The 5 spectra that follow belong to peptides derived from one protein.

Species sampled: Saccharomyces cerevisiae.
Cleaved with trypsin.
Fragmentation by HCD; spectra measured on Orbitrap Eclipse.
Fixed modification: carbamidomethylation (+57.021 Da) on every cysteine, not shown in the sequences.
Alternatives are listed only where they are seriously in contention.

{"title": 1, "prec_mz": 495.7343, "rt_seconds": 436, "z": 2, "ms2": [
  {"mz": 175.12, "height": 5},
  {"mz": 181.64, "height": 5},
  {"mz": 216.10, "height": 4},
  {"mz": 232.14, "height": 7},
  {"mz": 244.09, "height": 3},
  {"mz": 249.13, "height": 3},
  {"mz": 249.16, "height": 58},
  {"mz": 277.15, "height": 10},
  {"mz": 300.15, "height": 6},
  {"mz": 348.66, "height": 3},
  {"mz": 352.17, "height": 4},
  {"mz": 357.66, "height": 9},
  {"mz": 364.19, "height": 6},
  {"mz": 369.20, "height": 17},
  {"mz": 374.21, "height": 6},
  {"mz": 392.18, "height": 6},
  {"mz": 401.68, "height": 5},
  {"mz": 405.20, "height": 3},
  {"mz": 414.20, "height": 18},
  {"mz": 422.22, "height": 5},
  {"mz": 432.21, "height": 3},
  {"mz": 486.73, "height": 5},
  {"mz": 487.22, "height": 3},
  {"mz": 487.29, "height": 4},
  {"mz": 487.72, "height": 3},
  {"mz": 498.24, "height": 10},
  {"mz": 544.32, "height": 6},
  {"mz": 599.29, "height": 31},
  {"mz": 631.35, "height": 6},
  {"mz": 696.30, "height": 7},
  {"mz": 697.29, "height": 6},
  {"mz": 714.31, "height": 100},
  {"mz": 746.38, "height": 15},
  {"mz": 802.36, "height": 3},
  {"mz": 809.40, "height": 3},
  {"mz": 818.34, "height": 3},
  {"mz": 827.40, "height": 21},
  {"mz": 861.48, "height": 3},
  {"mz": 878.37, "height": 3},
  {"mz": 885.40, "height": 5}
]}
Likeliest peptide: YLDTEHGR, 99%
Annotated peaks:
* 175.12 = y1
* 232.14 = y2
* 249.16 = a2
* 277.15 = b2
* 300.15 = y5++
* 348.66 = y6-H2O++
* 352.17 = y3-NH3
* 357.66 = y6++
* 364.19 = a3
* 369.20 = y3
* 392.18 = b3
* 405.20 = y7-H2O++
* 414.20 = y7++
* 486.73 = parent-H2O++
* 487.22 = parent-NH3++
* 498.24 = y4
* 599.29 = y5
* 696.30 = y6-H2O
* 697.29 = y6-NH3
* 714.31 = y6
* 827.40 = y7

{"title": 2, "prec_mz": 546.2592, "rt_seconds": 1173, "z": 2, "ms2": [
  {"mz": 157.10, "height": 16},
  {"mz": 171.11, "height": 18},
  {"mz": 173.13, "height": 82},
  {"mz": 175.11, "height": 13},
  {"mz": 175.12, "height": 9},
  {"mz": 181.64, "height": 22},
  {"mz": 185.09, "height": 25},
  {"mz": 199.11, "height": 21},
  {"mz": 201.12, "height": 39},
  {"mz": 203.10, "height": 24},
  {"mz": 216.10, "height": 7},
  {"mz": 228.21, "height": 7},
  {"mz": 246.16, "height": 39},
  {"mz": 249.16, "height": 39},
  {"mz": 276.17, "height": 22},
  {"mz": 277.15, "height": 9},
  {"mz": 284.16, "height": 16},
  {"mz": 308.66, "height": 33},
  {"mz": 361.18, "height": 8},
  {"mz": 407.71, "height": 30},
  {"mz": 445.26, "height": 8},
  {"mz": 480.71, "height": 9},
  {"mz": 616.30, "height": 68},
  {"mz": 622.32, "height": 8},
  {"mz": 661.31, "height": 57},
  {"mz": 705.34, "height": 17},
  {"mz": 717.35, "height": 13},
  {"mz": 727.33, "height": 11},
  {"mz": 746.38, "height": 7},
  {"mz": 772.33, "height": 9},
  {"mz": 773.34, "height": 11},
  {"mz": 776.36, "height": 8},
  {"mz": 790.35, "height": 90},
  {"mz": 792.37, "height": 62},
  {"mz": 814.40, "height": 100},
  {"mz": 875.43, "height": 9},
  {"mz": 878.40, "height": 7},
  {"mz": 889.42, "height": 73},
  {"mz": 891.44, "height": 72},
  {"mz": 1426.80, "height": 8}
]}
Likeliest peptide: TTVENWDAR, 99%
Annotated peaks:
* 175.11 = a2
* 175.12 = y1
* 185.09 = b2-H2O
* 203.10 = b2
* 246.16 = y2
* 284.16 = b3-H2O
* 361.18 = y3
* 661.31 = y5
* 772.33 = y6-H2O
* 790.35 = y6
* 889.42 = y7

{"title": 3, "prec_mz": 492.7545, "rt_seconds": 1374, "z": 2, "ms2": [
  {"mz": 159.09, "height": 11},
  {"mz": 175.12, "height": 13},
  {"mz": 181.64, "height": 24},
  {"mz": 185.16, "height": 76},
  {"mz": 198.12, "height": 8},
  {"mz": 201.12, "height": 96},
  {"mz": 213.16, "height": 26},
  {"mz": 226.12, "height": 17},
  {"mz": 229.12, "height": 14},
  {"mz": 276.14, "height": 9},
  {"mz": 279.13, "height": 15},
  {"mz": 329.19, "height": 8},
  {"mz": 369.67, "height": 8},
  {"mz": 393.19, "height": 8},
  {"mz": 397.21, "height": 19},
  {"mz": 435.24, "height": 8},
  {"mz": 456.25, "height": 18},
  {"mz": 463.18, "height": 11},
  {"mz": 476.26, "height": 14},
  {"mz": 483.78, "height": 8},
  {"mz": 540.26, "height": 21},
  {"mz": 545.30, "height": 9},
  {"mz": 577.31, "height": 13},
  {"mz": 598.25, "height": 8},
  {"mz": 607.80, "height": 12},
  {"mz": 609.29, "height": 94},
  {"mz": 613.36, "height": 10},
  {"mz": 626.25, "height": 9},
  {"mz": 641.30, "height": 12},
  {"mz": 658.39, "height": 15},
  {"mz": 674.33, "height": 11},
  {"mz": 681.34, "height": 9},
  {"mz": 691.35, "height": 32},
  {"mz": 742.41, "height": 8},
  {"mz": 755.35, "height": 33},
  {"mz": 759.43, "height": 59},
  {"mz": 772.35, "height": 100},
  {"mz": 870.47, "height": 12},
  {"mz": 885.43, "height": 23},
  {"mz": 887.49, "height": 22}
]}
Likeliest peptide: VLYPDSYK, 98%
Annotated peaks:
* 185.16 = a2
* 213.16 = b2
* 397.21 = y3
* 609.29 = y5
* 772.35 = y6
* 885.43 = y7

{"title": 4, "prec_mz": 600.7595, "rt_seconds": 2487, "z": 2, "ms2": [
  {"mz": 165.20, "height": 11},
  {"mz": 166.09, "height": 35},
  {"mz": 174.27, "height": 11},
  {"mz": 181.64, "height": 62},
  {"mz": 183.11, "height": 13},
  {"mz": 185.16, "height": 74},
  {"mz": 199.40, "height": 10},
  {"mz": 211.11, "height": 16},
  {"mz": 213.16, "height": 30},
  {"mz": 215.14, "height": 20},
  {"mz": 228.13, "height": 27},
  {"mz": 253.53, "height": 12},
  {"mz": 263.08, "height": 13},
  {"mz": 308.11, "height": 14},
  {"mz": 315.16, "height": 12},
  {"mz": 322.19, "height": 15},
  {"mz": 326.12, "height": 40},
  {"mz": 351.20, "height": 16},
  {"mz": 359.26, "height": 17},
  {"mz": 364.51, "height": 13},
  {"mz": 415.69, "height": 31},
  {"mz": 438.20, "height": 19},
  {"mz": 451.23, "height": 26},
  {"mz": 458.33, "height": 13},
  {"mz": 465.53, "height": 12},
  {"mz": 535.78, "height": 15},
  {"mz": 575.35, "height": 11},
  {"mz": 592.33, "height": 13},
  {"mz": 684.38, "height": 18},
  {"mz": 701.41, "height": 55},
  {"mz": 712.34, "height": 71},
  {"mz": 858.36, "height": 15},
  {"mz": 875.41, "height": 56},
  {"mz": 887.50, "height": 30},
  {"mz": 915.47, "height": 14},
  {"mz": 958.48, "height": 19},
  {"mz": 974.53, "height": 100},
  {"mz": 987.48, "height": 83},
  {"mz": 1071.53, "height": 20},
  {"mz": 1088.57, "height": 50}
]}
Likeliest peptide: LAHEFNYCF, 99%
Annotated peaks:
* 166.09 = y1
* 308.11 = y2-H2O
* 322.19 = b3
* 326.12 = y2
* 438.20 = b7++
* 451.23 = b4
* 712.34 = b6
* 858.36 = b7-NH3
* 875.41 = b7

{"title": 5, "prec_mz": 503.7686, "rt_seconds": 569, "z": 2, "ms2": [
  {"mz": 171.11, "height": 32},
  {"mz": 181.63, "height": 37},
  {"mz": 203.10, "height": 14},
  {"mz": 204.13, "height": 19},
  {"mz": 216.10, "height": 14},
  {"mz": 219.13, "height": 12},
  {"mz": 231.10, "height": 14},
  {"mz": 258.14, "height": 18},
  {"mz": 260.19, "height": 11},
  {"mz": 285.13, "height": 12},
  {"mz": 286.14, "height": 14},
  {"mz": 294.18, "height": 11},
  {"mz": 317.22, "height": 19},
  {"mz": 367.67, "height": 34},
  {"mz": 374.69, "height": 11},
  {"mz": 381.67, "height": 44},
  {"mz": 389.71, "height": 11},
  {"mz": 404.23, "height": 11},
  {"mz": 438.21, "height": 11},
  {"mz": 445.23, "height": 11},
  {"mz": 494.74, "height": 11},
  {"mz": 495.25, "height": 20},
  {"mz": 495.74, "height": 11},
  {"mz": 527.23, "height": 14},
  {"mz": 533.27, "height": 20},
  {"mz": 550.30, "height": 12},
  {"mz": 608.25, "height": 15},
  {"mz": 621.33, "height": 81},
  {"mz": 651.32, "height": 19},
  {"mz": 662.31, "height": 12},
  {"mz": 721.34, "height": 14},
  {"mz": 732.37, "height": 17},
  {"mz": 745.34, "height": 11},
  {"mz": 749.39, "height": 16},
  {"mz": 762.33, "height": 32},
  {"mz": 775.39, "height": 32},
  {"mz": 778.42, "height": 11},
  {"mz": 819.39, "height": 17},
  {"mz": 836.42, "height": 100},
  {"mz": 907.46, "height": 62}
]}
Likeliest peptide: VASQAQQFK, 99%
Annotated peaks:
* 171.11 = b2
* 216.10 = SQ internal
* 258.14 = b3
* 294.18 = y2
* 404.23 = y3-H2O
* 445.23 = y8-H2O++
* 495.25 = parent-NH3++
* 533.27 = y4-NH3
* 621.33 = y5
* 732.37 = y6-NH3
* 749.39 = y6
* 819.39 = y7-NH3
* 836.42 = y7
* 907.46 = y8

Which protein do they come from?
Alpha-mannosidase (AMS1, P22855).

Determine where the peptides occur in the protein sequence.
VASQAQQFK (334-342), VLYPDSYK (600-607), YLDTEHGR (737-744), TTVENWDAR (831-839), LAHEFNYCF (954-962).

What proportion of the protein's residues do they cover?
Coverage by residue: 43 of 1083 (4%).